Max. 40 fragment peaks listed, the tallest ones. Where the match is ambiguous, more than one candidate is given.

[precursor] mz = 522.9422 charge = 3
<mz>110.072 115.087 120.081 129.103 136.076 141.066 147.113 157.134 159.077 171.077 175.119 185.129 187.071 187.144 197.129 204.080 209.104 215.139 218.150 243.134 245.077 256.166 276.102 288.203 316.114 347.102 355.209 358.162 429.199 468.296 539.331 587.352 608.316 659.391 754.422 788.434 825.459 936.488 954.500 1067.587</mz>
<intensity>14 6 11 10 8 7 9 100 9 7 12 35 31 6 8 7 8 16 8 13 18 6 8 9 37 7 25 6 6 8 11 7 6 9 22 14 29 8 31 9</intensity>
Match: ALADEIEASQALHAK [low, 60%]; or ALADELEASQALHAK [low, 40%]
The I/L forms fit the peaks equally well.
Fragment matches (top candidate): imm(H) 110.07; y1-H2O 129.10; internal AS-H2O 141.07; y1 147.11; a2 157.13; internal AS 159.08; b2 185.13; internal AD 187.07; internal HA 209.10; internal EI-CO 215.14; y2 218.15; internal EI 243.13; internal DE 245.08; b3 256.17; internal ADE 316.11; y3 355.21; internal DEI 358.16; internal LADE 429.20; y4 468.30; y5 539.33; y7 754.42; y8 825.46; y9-H2O 936.49; y9 954.50; y10 1067.59

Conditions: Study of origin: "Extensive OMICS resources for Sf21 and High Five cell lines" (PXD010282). Species listed for the study: Spodoptera frugiperda and Trichoplusia ni. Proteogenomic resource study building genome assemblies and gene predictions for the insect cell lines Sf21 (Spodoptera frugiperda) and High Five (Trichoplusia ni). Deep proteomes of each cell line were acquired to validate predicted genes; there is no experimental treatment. Experimental condition: strain: Sf21; material: cells; extract: tryptic peptides, high pH reversed-phase prefractionated; method: MaxQuant Andromeda peak list, HCD FTMS. Protein cleavage by trypsin. These are deconvoluted peaks, so an ion of higher charge, the precursor included, can appear at its 1+ m/z.